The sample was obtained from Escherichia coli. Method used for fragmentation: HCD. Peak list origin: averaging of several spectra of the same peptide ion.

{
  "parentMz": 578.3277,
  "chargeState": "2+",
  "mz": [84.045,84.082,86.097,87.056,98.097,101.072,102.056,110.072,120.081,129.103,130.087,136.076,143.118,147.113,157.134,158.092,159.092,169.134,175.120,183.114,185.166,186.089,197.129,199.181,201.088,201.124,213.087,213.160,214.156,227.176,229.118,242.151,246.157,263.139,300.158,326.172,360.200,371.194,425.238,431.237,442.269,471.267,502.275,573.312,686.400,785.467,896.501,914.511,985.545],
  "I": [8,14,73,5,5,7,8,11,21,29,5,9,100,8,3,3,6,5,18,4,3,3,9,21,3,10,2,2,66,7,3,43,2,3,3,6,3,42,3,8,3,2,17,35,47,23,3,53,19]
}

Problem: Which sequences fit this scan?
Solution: [Carbamidomethyl]-LAEVLAAANAR
Probability correct: 99%
Other candidates: none found

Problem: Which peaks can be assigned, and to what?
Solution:
ion	m/z
immonium E-H2O	84.05
immonium L/I	86.10
immonium N	87.06
immonium E	102.06
a1	143.12
y1-NH3	158.09
y1	175.12
int. VL-CO	185.17
int. AN	186.09
int. AE	201.09
int. EV-CO	201.12
int. VL	213.16
a2	214.16
int. EV	229.12
b2	242.15
y2	246.16
int. AEV	300.16
y3	360.20
b3	371.19
y4	431.24
y5	502.28
y6	573.31
y7	686.40
y8	785.47
y9-H2O	896.50
y9	914.51
y10	985.55

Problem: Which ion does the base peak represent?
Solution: That's a1 at m/z 143.118, in other words the first residue (L), charge 1+, minus CO.

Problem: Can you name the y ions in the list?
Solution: y1, y2, y3, y4, y5, y6, y7, y8, y9 and y10.

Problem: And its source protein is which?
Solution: Large ribosomal subunit protein bL9 (rplI, P0A7R1), residues 58 to 68.

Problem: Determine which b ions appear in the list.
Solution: b2 and b3.